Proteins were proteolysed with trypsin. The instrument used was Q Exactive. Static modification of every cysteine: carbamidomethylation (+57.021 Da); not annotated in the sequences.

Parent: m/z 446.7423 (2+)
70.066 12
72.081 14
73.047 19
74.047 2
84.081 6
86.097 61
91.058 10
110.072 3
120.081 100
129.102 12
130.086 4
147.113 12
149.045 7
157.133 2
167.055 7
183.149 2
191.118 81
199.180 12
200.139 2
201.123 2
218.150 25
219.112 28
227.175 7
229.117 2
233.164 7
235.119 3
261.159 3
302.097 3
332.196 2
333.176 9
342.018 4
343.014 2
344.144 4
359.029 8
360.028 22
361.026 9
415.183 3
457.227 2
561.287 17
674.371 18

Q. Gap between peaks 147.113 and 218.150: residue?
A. The gap amounts to 71.037; the matching residue is alanine (A) at residue mass 71.037.

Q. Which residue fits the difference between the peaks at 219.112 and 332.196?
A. The match is leucine or isoleucine (L/I): gap 113.084, residue mass 113.084.

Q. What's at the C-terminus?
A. The residue is lysine (K).

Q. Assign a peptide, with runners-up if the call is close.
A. AFLIDDAK [confident, 99%]

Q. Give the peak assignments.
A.
immonium F	120.081
a2	191.118
immonium L/I	86.097
b2	219.112
y2	218.150
y6	674.371
y5	561.287
y1-H2O	129.102
y1	147.113
int(LI-CO)	199.180
y3	333.176
int(FL-CO)	233.164
int(LI)	227.175
immonium K-NH3	84.081
int(IDD)	344.144
y1-NH3	130.086
int(IDDA)	415.183
int(FL)	261.159
int(DDA)	302.097
y2-NH3	201.123
y2-H2O	200.139
int(LIDD)	457.227
int(ID)	229.117
b3	332.196

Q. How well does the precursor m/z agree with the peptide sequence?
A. Theoretical m/z 446.7424; mass error -0.2 ppm.

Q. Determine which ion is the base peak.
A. The signal at m/z 120.081 corresponds to immonium F, namely the immonium ion of phenylalanine.

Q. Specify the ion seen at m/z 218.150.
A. The signal at m/z 218.150 corresponds to y2, namely the last 2 residues (AK), charge 1+.